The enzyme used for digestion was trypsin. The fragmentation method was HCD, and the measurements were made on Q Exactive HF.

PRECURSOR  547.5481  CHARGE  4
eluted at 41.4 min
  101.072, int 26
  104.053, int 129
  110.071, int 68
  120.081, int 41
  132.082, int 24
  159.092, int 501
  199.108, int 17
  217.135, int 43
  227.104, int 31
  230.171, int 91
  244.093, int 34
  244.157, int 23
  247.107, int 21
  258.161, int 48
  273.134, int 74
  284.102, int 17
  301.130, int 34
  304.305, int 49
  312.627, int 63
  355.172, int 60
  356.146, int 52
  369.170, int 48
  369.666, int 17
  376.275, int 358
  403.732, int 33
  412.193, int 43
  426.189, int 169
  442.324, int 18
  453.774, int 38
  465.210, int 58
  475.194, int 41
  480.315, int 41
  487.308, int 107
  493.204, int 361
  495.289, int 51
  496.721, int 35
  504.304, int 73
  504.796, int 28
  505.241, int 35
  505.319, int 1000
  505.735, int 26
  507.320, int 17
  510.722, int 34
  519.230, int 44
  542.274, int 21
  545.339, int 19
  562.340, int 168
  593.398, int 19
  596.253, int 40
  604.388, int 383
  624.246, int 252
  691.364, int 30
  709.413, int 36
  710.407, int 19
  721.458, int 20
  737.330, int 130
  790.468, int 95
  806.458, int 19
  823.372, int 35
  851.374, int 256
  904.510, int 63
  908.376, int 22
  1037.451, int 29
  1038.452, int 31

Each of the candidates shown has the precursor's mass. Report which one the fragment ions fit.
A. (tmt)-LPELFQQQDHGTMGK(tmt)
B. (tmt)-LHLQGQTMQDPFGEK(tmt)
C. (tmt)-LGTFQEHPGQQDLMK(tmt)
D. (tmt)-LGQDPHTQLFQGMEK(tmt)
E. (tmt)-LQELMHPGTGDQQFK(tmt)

Option B, (tmt)-LHLQGQTMQDPFGEK(tmt). Matches among the b and y ions: 1 for A, 12 for B, 2 for C, 2 for D and 1 for E.

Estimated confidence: 0.99
Explained peaks: 101.072 immonium Q, 104.053 immonium M, 110.071 immonium H, 120.081 immonium F, 230.171 tag ion, 244.157 y2-H2O++, 376.275 y1, 403.732 y5++, 453.774 b6++, 480.315 b2, 487.308 y2-H2O, 495.289 b7-H2O++, 504.304 b7++, 505.319 y2, 562.340 y3, 593.398 b3, 691.364 b10++, 709.413 y4, 721.458 b4, 806.458 y5